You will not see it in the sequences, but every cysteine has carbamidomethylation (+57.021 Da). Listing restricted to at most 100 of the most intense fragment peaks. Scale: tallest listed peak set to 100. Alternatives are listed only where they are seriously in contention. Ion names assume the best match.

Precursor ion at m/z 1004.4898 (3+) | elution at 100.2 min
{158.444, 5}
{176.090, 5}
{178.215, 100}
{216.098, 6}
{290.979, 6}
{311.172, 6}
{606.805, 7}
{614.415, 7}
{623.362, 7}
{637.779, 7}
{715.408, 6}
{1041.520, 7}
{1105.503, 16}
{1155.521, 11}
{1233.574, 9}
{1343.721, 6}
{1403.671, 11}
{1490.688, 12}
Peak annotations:
y5	623.362
y9	1105.503
y10	1233.574
y12	1403.671
y13	1490.688
b2	216.098
b3-H2O	311.172
Top hit: NTLFNLSNFLDK[+114.0429]SGLQGYDM[+15.9949]STFIR
Match probability: 90%
Elemental formula: C133H203N35O43S
Calculated mass: 3010.4495 Da
Mass error: -0.6 ppm
Explained intensity: 28%
Bonds covered: 6 of 24
From protein: Phosphatidylinositol-binding clathrin assembly protein (PICALM, Q13492)
Species: Homo sapiens
Stretches of unproven order: N1-T2, L3-K12, G14-L15, G17-M20, S21-R25

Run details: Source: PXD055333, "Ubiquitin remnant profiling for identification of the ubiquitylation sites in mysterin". The sample was prepared from Homo sapiens. Sample details: strain: HEK293T; material: cells; extract: K-ε-GG ubiquitin remnant peptide enrichment. The peptides result from digestion with trypsin. Fragmentation by HCD; spectra measured on Orbitrap Fusion Lumos.